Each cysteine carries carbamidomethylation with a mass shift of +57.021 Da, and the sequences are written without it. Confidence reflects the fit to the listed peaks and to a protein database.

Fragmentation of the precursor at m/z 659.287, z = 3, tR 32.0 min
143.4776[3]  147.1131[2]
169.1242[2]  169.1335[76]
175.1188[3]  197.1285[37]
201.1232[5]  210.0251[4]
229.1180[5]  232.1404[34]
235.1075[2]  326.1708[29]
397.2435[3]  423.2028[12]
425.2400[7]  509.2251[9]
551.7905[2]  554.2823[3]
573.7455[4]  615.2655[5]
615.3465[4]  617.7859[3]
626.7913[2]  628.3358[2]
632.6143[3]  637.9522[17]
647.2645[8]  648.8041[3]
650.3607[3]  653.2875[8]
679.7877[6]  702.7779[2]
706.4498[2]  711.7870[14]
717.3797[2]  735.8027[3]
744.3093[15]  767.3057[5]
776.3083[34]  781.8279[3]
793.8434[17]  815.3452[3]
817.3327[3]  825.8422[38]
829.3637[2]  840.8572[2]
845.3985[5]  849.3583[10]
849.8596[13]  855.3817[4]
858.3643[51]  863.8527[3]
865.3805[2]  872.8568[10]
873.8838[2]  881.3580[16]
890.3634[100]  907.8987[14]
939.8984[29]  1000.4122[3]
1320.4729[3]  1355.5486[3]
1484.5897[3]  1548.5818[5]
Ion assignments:
| m/z | ion |
|---|---|
| 169.13 | a2 |
| 175.12 | y1 |
| 197.13 | b2 |
| 201.12 | internal-VE-28 |
| 229.12 | internal-VE |
| 232.14 | y2 |
| 326.17 | b3 |
| 397.24 | a4 |
| 423.20 | y7(2+) |
| 425.24 | b4 |
| 509.23 | y9(2+) |
| 554.28 | b5 |
| 573.75 | y10(2+) |
| 615.27 | y11-64(2+) |
| 637.95 | precursor-64(3+) |
| 647.26 | y11(2+) |
| 653.29 | precursor-18(3+) |
| 679.79 | y12-64(2+) |
| 702.78 | y12-18(2+) |
| 711.79 | y12(2+) |
| 744.31 | y13-64(2+) |
| 767.31 | y13-18(2+) |
| 776.31 | y13(2+) |
| 793.84 | y14-64(2+) |
| 815.35 | b14(2+) |
| 817.33 | y14-17(2+) |
| 825.84 | y14(2+) |
| 845.40 | y7 |
| 858.36 | y15-64(2+) |
| 863.85 | b15-18(2+) |
| 872.86 | b15(2+) |
| 881.36 | y15-18(2+) |
| 890.36 | y15(2+) |
| 907.90 | y16-64(2+) |
| 939.90 | y16(2+) |
| 1000.41 | y9-17 |
Matches:
1. PVEVEEM[Oxidation]EGDNNRNDGR	secure, 99%
Modified residues: oxidation on M7
Molecular formula: C76H122N26O34S
Matched intensity: 87%
Bond coverage: 12 of 16
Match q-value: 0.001
Neutral mass: 1974.839 Da
Order not shown by the fragments: G9-D10, N11-N14

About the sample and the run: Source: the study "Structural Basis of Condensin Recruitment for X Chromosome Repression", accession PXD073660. The material is from Caenorhabditis elegans. Digestion was done with trypsin. Mass spectrometer: Orbitrap Ascend.